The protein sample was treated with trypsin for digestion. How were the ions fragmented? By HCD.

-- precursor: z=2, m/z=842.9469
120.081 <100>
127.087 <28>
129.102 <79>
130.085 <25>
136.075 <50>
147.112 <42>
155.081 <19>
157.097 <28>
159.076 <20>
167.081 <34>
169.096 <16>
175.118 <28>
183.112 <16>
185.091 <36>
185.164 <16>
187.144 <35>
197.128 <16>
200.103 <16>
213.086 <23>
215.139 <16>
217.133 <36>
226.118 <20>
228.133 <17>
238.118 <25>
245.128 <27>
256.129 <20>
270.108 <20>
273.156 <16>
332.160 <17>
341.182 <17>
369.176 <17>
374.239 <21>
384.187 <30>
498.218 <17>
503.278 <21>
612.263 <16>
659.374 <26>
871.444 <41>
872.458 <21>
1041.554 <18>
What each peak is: F immonium at 120.081, y1-H2O at 129.102, y1 at 147.112, y8 at 871.444, a2 at 217.133, int(PSAQ) at 384.187, b2 at 245.128, y6 at 659.374, y1-NH3 at 130.085, int(PSA-H2O) at 238.118, y4 at 503.278, y3 at 374.239, int(PSA) at 256.129, int(PDG) at 270.108, y10 at 1041.554, int(PDGV) at 369.176, b3 at 332.160, int(PDGVE) at 498.218, int(PDGVEN) at 612.263
Call: FPSAQLGLPDGVENLK
Estimated confidence: 99%
Chemical formula: C76H121N19O24
Theoretical neutral mass: 1683.8832 Da
Share of listed intensity explained: 55%
Bonds covered: 8 of 15
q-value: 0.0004